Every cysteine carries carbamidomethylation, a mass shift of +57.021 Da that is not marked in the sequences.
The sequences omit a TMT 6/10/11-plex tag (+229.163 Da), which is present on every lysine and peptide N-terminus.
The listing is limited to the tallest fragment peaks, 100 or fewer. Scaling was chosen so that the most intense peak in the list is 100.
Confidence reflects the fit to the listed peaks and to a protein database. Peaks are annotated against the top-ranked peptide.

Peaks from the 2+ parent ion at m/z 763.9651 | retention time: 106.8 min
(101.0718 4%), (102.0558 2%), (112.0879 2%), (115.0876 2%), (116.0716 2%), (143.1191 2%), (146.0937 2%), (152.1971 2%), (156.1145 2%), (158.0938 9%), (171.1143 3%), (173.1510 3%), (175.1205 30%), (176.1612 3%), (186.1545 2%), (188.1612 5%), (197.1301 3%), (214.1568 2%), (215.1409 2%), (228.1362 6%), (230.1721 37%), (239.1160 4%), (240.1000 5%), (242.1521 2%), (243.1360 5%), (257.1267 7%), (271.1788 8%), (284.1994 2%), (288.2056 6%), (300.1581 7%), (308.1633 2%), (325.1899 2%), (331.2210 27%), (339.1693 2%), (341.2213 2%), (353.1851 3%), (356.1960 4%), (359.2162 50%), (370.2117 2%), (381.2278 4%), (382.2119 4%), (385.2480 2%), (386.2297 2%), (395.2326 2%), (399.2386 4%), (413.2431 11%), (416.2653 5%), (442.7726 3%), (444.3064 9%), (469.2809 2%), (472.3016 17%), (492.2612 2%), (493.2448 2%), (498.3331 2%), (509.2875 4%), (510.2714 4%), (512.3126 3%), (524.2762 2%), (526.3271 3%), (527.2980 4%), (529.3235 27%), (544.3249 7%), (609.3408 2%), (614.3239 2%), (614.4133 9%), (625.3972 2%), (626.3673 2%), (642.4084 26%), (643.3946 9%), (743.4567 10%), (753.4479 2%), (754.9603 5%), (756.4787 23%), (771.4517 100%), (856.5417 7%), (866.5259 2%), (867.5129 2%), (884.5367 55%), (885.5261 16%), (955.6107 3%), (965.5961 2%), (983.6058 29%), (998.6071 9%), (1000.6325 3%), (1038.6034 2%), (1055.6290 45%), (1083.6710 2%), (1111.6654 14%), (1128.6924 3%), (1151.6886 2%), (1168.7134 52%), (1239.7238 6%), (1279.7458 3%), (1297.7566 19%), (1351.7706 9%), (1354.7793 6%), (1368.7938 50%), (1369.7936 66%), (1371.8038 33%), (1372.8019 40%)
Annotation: {"175.12": "y1 +R", "288.21": "y2 +L", "416.27": "y3 +Q", "544.32": "y4 +Q", "643.39": "y5 +V", "756.48": "y6 +I", "885.53": "y7 +E", "998.61": "y8 +L", "1055.63": "y9 +G", "1168.71": "y10 +L", "359.22": "b1 +E", "472.30": "b2 +L", "529.32": "b3 +G", "642.41": "b4 +L", "771.45": "b5 +E", "884.54": "b6 +I", "983.61": "b7 +V", "1111.67": "b8 +Q", "1239.72": "b9 +Q", "158.09": "y1-NH3", "271.18": "y2-NH3", "399.24": "y3-NH3", "527.30": "y4-NH3", "626.37": "y5-NH3", "867.51": "y7-H2O", "1038.60": "y9-NH3", "1151.69": "y10-NH3", "753.45": "b5-H2O", "866.53": "b6-H2O", "965.60": "b7-H2O", "331.22": "a1", "444.31": "a2", "614.41": "a4", "743.46": "a5", "856.54": "a6", "955.61": "a7", "1083.67": "a8", "754.96": "precursor-H2O^2", "143.12": "LG-CO internal", "171.11": "LG internal", "214.16": "QL-CO internal", "215.14": "LE-CO internal", "228.14": "VQ internal", "242.15": "QL internal", "243.14": "LE internal", "257.13": "QQ internal", "284.20": "LGL internal", "300.16": "GLE internal", "341.22": "IVQ internal", "356.20": "VQQ internal", "370.21": "QQL internal", "413.24": "LGLE internal", "469.28": "IVQQ internal", "101.07": "imm. Q", "102.06": "imm. E", "112.09": "imm. R-NH3", "230.17": "whole tag"}
Likeliest peptide: ELGLEIVQQLR
Estimated probability: 0.99
PTMs: only the fixed ones
Chemical formula: C65[13C]4H120N17[15N]O20
Mass error: +8.2 ppm
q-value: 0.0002
Taxon: Desulfitobacterium hafniense
Measured neutral mass: 1525.916 Da

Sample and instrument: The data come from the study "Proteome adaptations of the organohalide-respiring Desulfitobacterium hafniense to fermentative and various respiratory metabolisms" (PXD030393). Taxon: Desulfitobacterium hafniense DCB-2. Sample conditions: strain: DCB-2; material: cells; extract: OFF-Gel peptide fraction; fraction: 02. The digestion used trypsin. Acquisition: HCD on Orbitrap Fusion Lumos.